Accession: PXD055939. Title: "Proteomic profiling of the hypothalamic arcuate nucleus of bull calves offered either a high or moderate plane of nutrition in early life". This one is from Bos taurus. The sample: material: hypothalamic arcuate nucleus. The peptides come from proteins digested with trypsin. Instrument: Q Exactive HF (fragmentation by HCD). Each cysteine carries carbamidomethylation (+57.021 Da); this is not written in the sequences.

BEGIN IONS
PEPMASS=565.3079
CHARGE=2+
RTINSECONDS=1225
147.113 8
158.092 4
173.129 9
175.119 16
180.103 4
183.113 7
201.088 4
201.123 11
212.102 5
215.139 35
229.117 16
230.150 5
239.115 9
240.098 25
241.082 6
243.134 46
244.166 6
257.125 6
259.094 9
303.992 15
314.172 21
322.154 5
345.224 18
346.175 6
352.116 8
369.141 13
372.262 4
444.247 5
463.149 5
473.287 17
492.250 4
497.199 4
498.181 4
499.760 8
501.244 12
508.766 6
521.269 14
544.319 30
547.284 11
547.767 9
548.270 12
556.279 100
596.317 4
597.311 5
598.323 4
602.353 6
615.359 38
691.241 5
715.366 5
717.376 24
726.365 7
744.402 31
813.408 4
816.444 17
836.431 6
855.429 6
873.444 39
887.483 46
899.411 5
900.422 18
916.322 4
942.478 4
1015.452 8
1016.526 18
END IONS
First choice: IEAVDETKPK (confidence 99%)
PTMs: none
Chemical formula: C49H84N12O18
Matched intensity: 30%
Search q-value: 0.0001
Protein's organism: Bos taurus
Measured neutral mass: 1128.601 Da
Order taken from the database: E6-T7
Annotated peaks: 147.113 (y1); 244.166 (y2); 372.262 (y3); 602.353 (y5); 717.376 (y6); 816.444 (y7); 887.483 (y8); 444.247 (y8++); 1016.526 (y9); 508.766 (y9++); 243.134 (b2); 314.172 (b3); 492.250 (b9++); 499.760 (y9-H2O++); 215.139 (a2)
Likely interfering peptide: QQEEAAQGLR, charge 2, m/z 565.28; its peaks: 175.119 (y1); 257.125 (b2); 345.224 (y3); 473.287 (y4); 544.319 (y5); 615.359 (y6); 744.402 (y7); 873.444 (y8)